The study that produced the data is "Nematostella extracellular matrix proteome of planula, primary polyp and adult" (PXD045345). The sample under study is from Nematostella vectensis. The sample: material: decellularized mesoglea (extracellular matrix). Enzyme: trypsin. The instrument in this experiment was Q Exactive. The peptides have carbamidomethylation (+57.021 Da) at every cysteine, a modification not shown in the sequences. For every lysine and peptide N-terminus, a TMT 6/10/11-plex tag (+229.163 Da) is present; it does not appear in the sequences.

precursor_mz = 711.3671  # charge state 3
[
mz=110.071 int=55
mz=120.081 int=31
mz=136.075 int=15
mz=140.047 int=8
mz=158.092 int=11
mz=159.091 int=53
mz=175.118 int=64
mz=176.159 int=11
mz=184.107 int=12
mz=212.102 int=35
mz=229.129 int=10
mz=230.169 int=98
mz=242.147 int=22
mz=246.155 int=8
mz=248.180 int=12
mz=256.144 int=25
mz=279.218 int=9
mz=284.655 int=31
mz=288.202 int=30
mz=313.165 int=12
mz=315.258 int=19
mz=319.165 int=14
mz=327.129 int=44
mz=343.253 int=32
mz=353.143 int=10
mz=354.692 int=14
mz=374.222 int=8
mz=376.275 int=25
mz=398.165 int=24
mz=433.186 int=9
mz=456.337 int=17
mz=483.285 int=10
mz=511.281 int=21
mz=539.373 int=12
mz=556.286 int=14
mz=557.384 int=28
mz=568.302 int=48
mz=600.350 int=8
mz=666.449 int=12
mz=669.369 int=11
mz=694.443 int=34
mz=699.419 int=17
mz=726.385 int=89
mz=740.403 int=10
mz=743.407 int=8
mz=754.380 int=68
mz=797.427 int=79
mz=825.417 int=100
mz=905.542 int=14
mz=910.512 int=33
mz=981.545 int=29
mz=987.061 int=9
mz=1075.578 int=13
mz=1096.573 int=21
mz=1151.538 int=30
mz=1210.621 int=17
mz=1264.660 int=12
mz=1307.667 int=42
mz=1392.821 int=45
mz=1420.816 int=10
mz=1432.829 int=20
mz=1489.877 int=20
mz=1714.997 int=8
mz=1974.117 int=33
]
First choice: GSHGWAPNDALGAIFYAR, 99%
Chemical formula: C95[13C]4H143N26[15N]O26
Calculated mass: 2131.0802 Da
Bonds covered: 15 of 17
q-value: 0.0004
Species: Nematostella vectensis
Ion assignments:
110.071 H immonium
120.081 F immonium
136.075 Y immonium
158.092 y1-NH3
159.091 W immonium
175.118 y1
184.107 internal PN-CO
212.102 internal PN
229.129 y2-NH3
230.169 cleaved tag
242.147 internal ALG
246.155 y2
256.144 b3 2+
284.655 b4 2+
327.129 internal PND
374.222 b2
398.165 internal APND
483.285 a3
511.281 b3
556.286 y4
568.302 b4
669.369 y5
726.385 a5
740.403 y6
754.380 b5
797.427 y7
825.417 b6
910.512 y8
981.545 y9
1096.573 y10
1151.538 b9
1210.621 y11
1307.667 y12